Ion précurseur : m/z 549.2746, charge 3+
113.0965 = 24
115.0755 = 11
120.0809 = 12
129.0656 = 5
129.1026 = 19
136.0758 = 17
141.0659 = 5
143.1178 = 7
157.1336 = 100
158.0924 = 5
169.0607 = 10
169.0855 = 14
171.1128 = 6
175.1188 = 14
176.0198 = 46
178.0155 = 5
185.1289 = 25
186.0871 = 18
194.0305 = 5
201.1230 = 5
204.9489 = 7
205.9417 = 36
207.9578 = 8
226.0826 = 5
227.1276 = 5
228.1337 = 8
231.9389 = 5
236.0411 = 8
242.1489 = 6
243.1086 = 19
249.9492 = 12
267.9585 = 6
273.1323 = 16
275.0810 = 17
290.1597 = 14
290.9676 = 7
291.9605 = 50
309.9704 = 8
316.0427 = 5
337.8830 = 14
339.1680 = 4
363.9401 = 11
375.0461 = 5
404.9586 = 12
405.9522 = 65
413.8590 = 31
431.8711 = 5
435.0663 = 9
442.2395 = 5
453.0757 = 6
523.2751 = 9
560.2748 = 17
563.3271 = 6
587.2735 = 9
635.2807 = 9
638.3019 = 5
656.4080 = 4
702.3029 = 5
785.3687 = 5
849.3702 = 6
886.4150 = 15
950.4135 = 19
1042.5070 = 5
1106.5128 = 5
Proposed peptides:
1. AIGQGLGVTFDHM(+15.99)QR (98%)
Mods: oxidation on M13
Molecular formula: C70H112N22O22S
Theoretical neutral mass: 1644.8042 Da
Mass error: -1.4 ppm
Explained intensity: 31%
Cleavages seen: 8 of 14
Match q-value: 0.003
Protein: NAD(P)H-quinone oxidoreductase subunit I (ndhI, Q31NJ5)
Protein positions: 21-35
Organism: Synechococcus elongatus
Measured neutral mass: 1644.802 Da
Order not shown by the fragments: A1-I2, Q4-L6, G7-V8, H12-Q14
Peak assignments: immonium F = 120.0809; a2 = 157.1336; y1-NH3 = 158.0924; y1 = 175.1188; b2 = 185.1289; internal GLG = 228.1337; b3 = 242.1489; internal GQG = 243.1086; y4-CH4SO = 523.2751; y4 = 587.2735; y5-CH4SO = 638.3019; y5 = 702.3029; y6-CH4SO = 785.3687; y6 = 849.3702; y7-CH4SO = 886.4150; y7 = 950.4135; b11-NH3 = 1042.5070; y9 = 1106.5128

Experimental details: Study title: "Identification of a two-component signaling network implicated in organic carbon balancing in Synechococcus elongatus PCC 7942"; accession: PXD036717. The sample was taken from Synechococcus elongatus PCC 7942 = FACHB-805. Conditions of this sample: strain: PCC 7942; material: cells; genotype: sucrose export strain (CscB-SPS); extract: streptavidin-enriched biotinylated proteins; comparison: RpaA-APEX2 bait versus parent strain without fusion. The digesting enzyme was trypsin. Instrument: Q Exactive. Fragment peaks have been charge-reduced to 1+ wherever their charge could be determined.